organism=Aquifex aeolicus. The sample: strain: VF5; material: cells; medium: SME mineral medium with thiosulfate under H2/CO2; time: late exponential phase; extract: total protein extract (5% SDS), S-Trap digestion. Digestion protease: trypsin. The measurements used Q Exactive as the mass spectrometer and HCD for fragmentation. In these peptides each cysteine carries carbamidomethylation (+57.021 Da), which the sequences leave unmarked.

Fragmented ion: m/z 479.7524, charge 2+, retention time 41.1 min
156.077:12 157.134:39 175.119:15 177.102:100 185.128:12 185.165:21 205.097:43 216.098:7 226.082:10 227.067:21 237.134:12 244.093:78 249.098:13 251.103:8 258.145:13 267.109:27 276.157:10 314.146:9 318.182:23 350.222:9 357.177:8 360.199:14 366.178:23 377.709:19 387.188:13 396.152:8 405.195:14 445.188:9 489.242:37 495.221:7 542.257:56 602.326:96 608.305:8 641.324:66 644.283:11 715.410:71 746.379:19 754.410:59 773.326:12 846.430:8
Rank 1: GFLVHEEK - high
Modifications: none; Error: -1.8 ppm; Matched intensity: 45%; Backbone bonds with an ion: 5 of 7; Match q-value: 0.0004; Source protein: Isoleucine--tRNA ligase (ileS, O66651); Taxon: Aquifex aeolicus; Residues the ladder does not order: G1-F2, E7-K8
Ion assignments: a2 = 177.102, b2 = 205.097, y2-H2O = 258.145, y2 = 276.157, b3 = 318.182, internal LVH = 350.222, internal VHE = 366.178, y6++ = 377.709, y3-H2O = 387.188, internal HEE = 396.152, y3 = 405.195, internal VHEE = 495.221, y4 = 542.257, y5 = 641.324, y6 = 754.410